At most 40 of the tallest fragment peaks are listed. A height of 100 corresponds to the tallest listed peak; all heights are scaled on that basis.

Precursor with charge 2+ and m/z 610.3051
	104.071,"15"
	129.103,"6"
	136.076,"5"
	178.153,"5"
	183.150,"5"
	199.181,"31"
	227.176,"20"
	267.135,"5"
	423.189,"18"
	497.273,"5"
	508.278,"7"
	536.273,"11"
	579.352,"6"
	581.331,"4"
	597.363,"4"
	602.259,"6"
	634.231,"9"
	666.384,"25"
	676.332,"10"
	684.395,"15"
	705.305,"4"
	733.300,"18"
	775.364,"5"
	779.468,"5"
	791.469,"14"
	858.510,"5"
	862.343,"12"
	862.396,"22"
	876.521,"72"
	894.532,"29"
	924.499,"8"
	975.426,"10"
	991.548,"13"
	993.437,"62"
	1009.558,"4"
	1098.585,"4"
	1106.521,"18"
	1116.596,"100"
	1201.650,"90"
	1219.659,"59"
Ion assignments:
993.437 → y8
199.181 → a2
862.396 → y7
227.176 → b2
1106.521 → y9
975.426 → y8-H2O
775.364 → y6
136.076 → imm Y
497.273 → y4
Peptide: ILMSYDHVEL
Certainty: 0.99
PTMs: none
Formula: C55H86N12O17S
Explained intensity: 23%
Bonds covered: 5 of 9
Neutral mass: 1218.596 Da
Residues whose order the peaks leave open: Y5-D6, H7-L10

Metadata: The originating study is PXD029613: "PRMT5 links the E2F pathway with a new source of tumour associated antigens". The sample under study is from Homo sapiens. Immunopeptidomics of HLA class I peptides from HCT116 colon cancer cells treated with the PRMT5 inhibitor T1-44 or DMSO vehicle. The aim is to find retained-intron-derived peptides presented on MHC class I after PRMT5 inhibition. Conditions of this sample: strain: HCT116; material: colon cancer cells. No protease digestion was performed before the peptides were measured. Run on Orbitrap Fusion Lumos.